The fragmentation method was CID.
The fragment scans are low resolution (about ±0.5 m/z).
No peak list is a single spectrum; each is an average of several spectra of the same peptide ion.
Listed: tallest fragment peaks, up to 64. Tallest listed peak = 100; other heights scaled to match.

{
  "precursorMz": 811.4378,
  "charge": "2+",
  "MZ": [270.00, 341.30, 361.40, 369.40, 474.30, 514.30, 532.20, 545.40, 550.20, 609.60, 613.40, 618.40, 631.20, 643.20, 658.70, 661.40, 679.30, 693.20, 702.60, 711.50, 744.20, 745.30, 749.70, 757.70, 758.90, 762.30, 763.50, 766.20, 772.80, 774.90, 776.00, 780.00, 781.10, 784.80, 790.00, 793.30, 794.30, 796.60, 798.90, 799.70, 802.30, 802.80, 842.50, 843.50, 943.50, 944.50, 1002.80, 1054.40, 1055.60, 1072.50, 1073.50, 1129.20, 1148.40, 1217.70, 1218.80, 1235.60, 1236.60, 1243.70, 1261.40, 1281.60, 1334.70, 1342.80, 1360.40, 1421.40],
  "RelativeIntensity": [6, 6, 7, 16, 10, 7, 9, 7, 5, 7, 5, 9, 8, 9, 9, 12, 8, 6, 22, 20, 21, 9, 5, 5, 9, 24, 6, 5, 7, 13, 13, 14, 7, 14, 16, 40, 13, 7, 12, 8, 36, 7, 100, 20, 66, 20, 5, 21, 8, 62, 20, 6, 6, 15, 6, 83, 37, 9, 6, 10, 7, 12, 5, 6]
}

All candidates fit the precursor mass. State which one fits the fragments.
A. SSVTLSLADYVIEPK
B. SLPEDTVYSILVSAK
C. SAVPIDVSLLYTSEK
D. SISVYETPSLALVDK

D

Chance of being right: 0.99
Identified fragments:
842.50,y8
1235.60,y11
943.50,y9
1072.50,y10
1236.60,y11 isotope
802.30,prec-18(2+)
762.30,b7-18
1073.50,y10 isotope
843.50,y8 isotope
944.50,y9 isotope
711.50,y13(2+)
661.40,b6-18
474.30,y4
758.90,y14-18(2+)
1243.70,b12-18
532.20,b5-18
618.40,y11(2+)
679.30,b6
545.40,y5
1334.70,y12
270.00,b3-18
1148.40,b11
550.20,b5